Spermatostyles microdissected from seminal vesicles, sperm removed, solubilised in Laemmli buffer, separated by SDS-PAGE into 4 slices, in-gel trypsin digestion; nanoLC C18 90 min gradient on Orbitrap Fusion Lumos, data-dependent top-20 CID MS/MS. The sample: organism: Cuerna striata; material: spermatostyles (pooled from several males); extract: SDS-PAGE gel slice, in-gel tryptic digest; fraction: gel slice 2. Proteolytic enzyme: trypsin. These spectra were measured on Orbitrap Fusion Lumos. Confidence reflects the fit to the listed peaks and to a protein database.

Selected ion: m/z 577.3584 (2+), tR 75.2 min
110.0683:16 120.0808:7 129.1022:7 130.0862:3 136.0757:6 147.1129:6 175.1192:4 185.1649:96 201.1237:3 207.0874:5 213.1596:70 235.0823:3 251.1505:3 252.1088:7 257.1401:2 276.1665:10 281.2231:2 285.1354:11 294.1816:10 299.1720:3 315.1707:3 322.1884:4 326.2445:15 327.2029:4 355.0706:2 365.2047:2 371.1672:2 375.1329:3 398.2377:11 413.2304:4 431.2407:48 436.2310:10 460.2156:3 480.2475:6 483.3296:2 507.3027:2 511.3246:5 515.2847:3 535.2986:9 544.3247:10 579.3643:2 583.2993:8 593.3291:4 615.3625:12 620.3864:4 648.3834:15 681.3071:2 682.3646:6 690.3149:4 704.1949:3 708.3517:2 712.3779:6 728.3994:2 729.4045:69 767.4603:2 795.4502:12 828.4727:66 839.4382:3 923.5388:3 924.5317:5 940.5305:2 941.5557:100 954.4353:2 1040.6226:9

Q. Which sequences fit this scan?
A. LVLVNAIHFK (prob. 99%)

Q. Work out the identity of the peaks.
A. y1 147.1129; y2 294.1816; y3 431.2407; y4 544.3247; y5 615.3625; y6 729.4045; y6^2 365.2047; y7 828.4727; y8 941.5557; y9 1040.6226; b2 213.1596; b3 326.2445; y1-18 129.1022; y1-17 130.0862; y3-18 413.2304; y6-17 712.3779; y8-17 924.5317; a2 185.1649; internal IH 251.1505; internal HF-28 257.1401; internal HF 285.1354; internal NAI 299.1720; internal AIH 322.1884; internal LVN 327.2029; internal LVNA 398.2377; internal NAIH 436.2310; imm(F) 120.0808